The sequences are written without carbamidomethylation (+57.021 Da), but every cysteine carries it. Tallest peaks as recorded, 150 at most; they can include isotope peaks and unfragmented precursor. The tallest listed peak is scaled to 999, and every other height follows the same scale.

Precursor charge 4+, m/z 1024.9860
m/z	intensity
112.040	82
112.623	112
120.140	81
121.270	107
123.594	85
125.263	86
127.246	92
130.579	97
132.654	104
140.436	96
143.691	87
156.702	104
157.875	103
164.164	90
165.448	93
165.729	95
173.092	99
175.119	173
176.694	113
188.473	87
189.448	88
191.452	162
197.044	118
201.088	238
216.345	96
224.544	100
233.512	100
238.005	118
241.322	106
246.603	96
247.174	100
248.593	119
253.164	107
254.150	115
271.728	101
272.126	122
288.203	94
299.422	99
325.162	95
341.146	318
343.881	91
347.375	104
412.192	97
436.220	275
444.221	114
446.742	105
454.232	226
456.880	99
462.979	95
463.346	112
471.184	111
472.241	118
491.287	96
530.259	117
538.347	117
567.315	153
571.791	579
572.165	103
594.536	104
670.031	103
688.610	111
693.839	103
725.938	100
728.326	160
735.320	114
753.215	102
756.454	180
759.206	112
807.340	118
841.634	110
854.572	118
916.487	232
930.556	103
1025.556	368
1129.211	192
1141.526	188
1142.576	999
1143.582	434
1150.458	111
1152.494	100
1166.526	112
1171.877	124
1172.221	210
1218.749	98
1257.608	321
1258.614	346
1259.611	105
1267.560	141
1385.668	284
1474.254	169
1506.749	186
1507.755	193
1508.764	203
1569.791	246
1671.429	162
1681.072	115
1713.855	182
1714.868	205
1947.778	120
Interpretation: EAASLLEAGEERPGEQSQGTQSQGSALQDPECFAHLLR
Probability: 90%
Calculated monoisotopic mass: 4095.9192 Da
Error: -1.1 ppm
Bonds covered: 13 of 37
Taxon: Homo sapiens
Observed mass: 4095.915 Da
Residues the ladder does not order: E1-A2, S4-L5, L6-Q23, G24-S25, A26-L27, P30-E31, F33-A34, H35-L36
Ion assignments: y1 175.119; y2 288.203; y4 538.347; y6 756.454; y7 916.487; y9 1142.576; y9++ 571.791; y10 1257.608; y11 1385.668; y13 1569.791; y15 1713.855; b2 201.088; b3 272.126; b5 472.241; b4-H2O 341.146; b5-H2O 454.232; b6-H2O 567.315; a2 173.092; y9 iso1 1143.582; y10 iso1 1258.614; y10 iso2 1259.611; y15 iso1 1714.868

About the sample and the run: Species of origin: Homo sapiens. Digest: trypsin. Fragmentation: HCD.